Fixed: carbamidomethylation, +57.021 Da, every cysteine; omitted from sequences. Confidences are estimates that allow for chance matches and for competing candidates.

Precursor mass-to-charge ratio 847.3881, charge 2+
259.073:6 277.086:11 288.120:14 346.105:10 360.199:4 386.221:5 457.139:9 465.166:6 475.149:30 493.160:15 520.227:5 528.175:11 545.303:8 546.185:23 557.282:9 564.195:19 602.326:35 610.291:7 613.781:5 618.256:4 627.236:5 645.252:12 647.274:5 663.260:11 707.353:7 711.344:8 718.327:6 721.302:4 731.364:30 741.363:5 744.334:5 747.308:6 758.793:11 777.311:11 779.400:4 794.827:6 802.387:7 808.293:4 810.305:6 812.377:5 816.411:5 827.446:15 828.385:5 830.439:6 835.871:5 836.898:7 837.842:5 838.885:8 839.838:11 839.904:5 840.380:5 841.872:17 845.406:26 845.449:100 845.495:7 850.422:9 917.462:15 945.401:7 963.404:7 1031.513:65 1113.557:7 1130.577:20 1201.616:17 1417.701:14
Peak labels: 259.07 is b2-H2O, 277.09 is b2, 288.12 is internal-SEA, 346.11 is b3-H2O, 465.17 is a4, 475.15 is b4-H2O, 493.16 is b4, 545.30 is y6, 546.19 is b5-H2O, 557.28 is y12-NH3++, 564.20 is b5, 602.33 is y7, 645.25 is b6-H2O, 663.26 is b6, 731.36 is y8, 777.31 is b7, 830.44 is y9, 838.89 is prec-NH3++, 917.46 is y10, 945.40 is b9-H2O, 963.40 is b9, 1031.51 is y11, 1113.56 is y12-NH3, 1130.58 is y12, 1201.62 is y13, 1417.70 is y15
Candidates:
1. EM(+15.99)SEAVNSVEGGGAVNK: 99%
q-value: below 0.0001
Observed mass: 1692.762 Da
Order taken from the database: E1-M2, S3-E4, G12-K17

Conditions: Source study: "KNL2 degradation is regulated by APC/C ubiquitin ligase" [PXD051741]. The sample was taken from Arabidopsis thaliana. Recorded for this sample: extract: IgG bead affinity purification, in-gel tryptic digest. Proteins were digested with trypsin. Instrument | maXis.